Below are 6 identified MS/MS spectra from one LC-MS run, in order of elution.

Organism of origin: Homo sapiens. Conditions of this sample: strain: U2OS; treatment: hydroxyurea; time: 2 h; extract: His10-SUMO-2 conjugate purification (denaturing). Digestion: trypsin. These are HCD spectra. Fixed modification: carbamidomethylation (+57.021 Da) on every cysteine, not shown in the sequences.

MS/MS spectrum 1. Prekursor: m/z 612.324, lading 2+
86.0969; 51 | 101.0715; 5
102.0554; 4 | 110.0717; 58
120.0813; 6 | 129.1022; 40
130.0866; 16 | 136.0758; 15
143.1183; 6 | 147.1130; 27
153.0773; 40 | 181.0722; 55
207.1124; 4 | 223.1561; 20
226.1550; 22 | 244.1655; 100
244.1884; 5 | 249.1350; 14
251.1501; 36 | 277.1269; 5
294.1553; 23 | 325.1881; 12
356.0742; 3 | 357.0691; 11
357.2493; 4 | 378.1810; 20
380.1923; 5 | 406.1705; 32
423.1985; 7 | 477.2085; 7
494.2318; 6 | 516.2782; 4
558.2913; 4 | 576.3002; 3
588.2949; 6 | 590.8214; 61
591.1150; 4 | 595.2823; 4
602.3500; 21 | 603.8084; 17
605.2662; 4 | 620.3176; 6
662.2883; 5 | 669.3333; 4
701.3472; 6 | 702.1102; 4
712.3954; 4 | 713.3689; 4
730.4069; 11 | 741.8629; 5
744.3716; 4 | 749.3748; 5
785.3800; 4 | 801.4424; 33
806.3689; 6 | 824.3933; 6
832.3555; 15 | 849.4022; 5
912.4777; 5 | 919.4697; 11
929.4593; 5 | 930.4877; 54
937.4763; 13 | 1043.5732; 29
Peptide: (carb)-HLEAQGTSLPK
Chance of being right: 0.99
Modifications: carbamylation on the N-terminus
Bonds covered: 8 of 10
Species: Homo sapiens
Peaks accounted for: 86.0969 -> immonium L/I | 101.0715 -> immonium Q | 102.0554 -> immonium E | 110.0717 -> immonium H | 129.1022 -> y1-H2O | 130.0866 -> y1-NH3 | 147.1130 -> y1 | 153.0773 -> a1 | 181.0722 -> b1 | 226.1550 -> y2-H2O | 244.1655 -> y2 | 294.1553 -> b2 | 357.2493 -> y3 | 423.1985 -> b3 | 494.2318 -> b4 | 602.3500 -> y6 | 603.8084 -> precursor-NH3++ | 605.2662 -> b5-NH3 | 662.2883 -> b6-NH3 | 712.3954 -> y7-H2O | 730.4069 -> y7 | 801.4424 -> y8 | 912.4777 -> y9-H2O | 930.4877 -> y9 | 1043.5732 -> y10

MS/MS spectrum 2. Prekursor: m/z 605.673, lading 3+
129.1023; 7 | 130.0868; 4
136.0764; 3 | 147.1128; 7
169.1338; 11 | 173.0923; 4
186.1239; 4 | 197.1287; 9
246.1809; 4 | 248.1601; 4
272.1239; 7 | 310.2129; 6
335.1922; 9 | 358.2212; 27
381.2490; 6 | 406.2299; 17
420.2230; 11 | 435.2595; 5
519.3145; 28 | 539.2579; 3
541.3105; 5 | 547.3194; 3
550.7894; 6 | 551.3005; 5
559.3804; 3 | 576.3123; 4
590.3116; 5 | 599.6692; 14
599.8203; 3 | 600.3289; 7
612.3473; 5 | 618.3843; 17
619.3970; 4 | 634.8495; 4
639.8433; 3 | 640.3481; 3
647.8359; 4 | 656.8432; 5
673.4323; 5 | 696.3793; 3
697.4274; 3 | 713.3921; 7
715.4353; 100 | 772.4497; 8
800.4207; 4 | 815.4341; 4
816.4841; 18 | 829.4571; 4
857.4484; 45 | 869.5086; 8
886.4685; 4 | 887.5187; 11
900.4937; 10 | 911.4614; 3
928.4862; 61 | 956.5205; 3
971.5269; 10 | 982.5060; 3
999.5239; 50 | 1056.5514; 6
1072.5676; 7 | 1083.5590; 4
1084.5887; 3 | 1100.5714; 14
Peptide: (carb)-DLIRATSGAATPVIASTK
Chance of being right: 0.99
Modifications: carbamylation on the N-terminus
Bonds covered: 15 of 17
Species: Homo sapiens
Peaks accounted for: 129.1023 -> y1-H2O | 130.0868 -> y1-NH3 | 147.1128 -> y1 | 169.1338 -> internal-PV-CO | 173.0923 -> internal-AT | 197.1287 -> internal-PV | 248.1601 -> y2 | 272.1239 -> b2 | 310.2129 -> internal-PVI | 335.1922 -> y3 | 358.2212 -> y7++ | 381.2490 -> internal-PVIA | 406.2299 -> y4 | 420.2230 -> b8-H2O++ | 435.2595 -> y9-H2O++ | 519.3145 -> y5 | 541.3105 -> b4 | 550.7894 -> b11++ | 590.3116 -> b12-H2O++ | 599.6692 -> precursor-H2O+++ | 612.3473 -> b5 | 618.3843 -> y6 | 639.8433 -> b13-H2O++ | 640.3481 -> b13-H2O++ 13C | 697.4274 -> y7-H2O | 713.3921 -> b6 | 715.4353 -> y7 | 772.4497 -> y16++ | 800.4207 -> b7 | 816.4841 -> y8 | 829.4571 -> a8 | 857.4484 -> b8 | 869.5086 -> y9-H2O | 887.5187 -> y9 | 900.4937 -> a9 | 911.4614 -> b9-NH3 | 928.4862 -> b9 | 971.5269 -> a10 | 999.5239 -> b10 | 1100.5714 -> b11

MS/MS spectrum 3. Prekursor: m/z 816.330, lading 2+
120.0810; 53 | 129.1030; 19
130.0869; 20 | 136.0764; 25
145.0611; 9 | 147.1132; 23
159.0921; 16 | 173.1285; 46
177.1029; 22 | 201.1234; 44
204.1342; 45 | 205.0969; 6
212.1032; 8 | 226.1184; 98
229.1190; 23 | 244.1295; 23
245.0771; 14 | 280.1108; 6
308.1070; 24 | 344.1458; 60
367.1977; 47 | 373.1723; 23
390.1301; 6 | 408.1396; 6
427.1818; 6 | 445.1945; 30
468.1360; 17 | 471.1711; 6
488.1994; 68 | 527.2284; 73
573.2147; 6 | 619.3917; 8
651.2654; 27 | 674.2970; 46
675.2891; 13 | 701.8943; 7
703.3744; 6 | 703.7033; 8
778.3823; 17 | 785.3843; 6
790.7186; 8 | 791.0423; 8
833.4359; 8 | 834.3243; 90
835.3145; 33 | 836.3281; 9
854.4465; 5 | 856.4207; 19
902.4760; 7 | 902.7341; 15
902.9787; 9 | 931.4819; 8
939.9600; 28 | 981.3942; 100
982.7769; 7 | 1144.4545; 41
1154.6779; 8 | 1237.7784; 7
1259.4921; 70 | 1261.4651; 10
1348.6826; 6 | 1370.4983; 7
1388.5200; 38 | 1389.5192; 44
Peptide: (carb)-TVEDYFCFCYGK
Chance of being right: 0.99
Modifications: carbamylation on the N-terminus
Bonds covered: 11 of 11
Species: Homo sapiens
Peaks accounted for: 120.0810 -> immonium F | 129.1030 -> y1-H2O | 130.0869 -> y1-NH3 | 136.0764 -> immonium Y | 145.0611 -> b1 | 147.1132 -> y1 | 201.1234 -> internal-VE-CO | 204.1342 -> y2 | 226.1184 -> b2-H2O | 229.1190 -> internal-VE | 244.1295 -> b2 | 245.0771 -> internal-ED | 280.1108 -> internal-FC-CO | 308.1070 -> internal-FC | 344.1458 -> internal-VED | 367.1977 -> y3 | 373.1723 -> b3 | 390.1301 -> internal-EDY-H2O | 408.1396 -> internal-EDY | 468.1360 -> internal-CFC | 471.1711 -> internal-YFC | 488.1994 -> b4 | 527.2284 -> y4 | 651.2654 -> b5 | 674.2970 -> y5 | 834.3243 -> y6 | 981.3942 -> y7 | 1144.4545 -> y8 | 1259.4921 -> y9 | 1388.5200 -> y10 | 1389.5192 -> y10 13C

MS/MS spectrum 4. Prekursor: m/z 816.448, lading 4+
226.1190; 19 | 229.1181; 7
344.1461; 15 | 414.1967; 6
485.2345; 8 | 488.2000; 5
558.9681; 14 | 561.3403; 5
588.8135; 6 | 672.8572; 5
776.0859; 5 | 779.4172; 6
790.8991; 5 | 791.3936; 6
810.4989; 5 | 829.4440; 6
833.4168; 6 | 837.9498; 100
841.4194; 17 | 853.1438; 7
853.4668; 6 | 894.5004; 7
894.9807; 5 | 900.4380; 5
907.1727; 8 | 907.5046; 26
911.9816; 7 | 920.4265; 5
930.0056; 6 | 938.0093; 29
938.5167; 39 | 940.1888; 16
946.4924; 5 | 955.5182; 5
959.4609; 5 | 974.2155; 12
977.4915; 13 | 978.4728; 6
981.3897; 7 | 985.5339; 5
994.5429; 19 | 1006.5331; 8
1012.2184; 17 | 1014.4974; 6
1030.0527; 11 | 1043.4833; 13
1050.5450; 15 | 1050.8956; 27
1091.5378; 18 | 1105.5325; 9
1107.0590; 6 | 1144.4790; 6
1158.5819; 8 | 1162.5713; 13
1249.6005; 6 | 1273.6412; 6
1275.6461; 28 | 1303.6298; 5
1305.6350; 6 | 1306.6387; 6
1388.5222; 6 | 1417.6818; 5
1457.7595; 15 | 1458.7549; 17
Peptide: LDDTVYLRDIALSLPQLPRELPSSHTNAK
Chance of being right: 0.90
Modifications: none
Bonds covered: 13 of 28
Species: Homo sapiens
Peaks accounted for: 226.1190 -> internal-PQ | 229.1181 -> b2 | 344.1461 -> b3 | 558.9681 -> y15+++ | 829.4440 -> y15-NH3++ | 837.9498 -> y15++ | 841.4194 -> y8 | 894.5004 -> y16++ | 907.1727 -> y24+++ | 907.5046 -> b16++ | 938.0093 -> y17++ | 938.5167 -> y17++ 13C | 940.1888 -> y25+++ | 955.5182 -> b17-NH3++ | 985.5339 -> y18-H2O++ | 994.5429 -> y18++ | 1012.2184 -> y27+++ | 1030.0527 -> y19++ | 1050.5450 -> y28+++ | 1091.5378 -> b9 | 1275.6461 -> b11 | 1457.7595 -> b13-H2O | 1458.7549 -> b13-NH3

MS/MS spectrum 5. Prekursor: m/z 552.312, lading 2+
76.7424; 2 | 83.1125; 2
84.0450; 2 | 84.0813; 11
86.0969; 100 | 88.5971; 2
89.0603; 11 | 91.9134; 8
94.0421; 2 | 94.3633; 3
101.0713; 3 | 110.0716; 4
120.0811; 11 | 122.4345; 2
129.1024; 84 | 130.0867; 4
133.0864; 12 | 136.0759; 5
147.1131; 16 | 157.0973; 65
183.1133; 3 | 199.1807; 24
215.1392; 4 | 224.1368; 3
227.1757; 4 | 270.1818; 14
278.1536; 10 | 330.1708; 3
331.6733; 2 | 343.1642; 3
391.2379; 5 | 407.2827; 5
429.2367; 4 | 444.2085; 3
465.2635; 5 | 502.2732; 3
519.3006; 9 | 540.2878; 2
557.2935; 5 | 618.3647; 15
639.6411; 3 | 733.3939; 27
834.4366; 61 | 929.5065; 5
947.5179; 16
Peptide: (carb)-LLTDVQLMK
Chance of being right: 0.99
Modifications: carbamylation on the N-terminus
Bonds covered: 8 of 8
Species: Homo sapiens
Peaks accounted for: 84.0450 -> immonium Q-NH3 | 84.0813 -> immonium K-NH3 | 86.0969 -> immonium L/I | 101.0713 -> immonium Q | 129.1024 -> a1 | 130.0867 -> y1-NH3 | 147.1131 -> y1 | 157.0973 -> b1 | 215.1392 -> internal-LT | 270.1818 -> b2 | 278.1536 -> y2 | 343.1642 -> internal-DVQ | 391.2379 -> y3 | 429.2367 -> internal-LTDV | 444.2085 -> internal-TDVQ | 465.2635 -> y8-H2O++ | 502.2732 -> y4-NH3 | 519.3006 -> y4 | 618.3647 -> y5 | 733.3939 -> y6 | 834.4366 -> y7 | 929.5065 -> y8-H2O | 947.5179 -> y8

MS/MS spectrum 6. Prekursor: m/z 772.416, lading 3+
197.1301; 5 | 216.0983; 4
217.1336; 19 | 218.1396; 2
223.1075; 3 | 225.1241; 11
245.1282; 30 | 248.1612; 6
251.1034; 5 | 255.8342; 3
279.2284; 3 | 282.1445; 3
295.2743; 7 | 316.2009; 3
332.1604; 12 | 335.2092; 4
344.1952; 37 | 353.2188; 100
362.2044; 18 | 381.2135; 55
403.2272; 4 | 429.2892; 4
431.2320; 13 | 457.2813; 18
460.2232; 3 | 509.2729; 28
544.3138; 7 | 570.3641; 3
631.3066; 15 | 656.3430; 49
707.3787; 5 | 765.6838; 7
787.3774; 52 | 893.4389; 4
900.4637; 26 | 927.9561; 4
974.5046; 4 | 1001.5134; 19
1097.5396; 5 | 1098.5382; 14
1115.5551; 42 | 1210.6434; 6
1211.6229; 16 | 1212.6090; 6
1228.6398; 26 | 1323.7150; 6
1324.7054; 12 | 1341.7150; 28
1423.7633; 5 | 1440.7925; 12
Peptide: (pyro)-QLGVYSPFVLLNTLMFFNTK
Chance of being right: 0.90
Modifications: cyclisation to pyroglutamate on the N-terminus
Bonds covered: 15 of 19
Species: Homo sapiens
Peaks accounted for: 197.1301 -> a2 | 216.0983 -> internal-NT | 217.1336 -> internal-PF-CO | 218.1396 -> internal-PF-CO 13C | 223.1075 -> internal-YS-CO | 225.1241 -> b2 | 245.1282 -> internal-PF | 248.1612 -> y2 | 251.1034 -> internal-YS | 282.1445 -> b3 | 332.1604 -> internal-SPF | 344.1952 -> y3-H2O | 353.2188 -> a4 | 362.2044 -> y3 | 381.2135 -> b4 | 431.2320 -> internal-SPFV | 457.2813 -> internal-PFVL | 460.2232 -> internal-NTLM | 509.2729 -> y4 | 570.3641 -> internal-PFVLL | 631.3066 -> b6 | 656.3430 -> y5 | 787.3774 -> y6 | 900.4637 -> y7 | 974.5046 -> b9 | 1001.5134 -> y8 | 1097.5396 -> y9-H2O | 1098.5382 -> y9-NH3 | 1115.5551 -> y9 | 1210.6434 -> y10-H2O | 1211.6229 -> y10-NH3 | 1228.6398 -> y10 | 1323.7150 -> y11-H2O | 1324.7054 -> y11-NH3 | 1341.7150 -> y11 | 1423.7633 -> y12-NH3 | 1440.7925 -> y12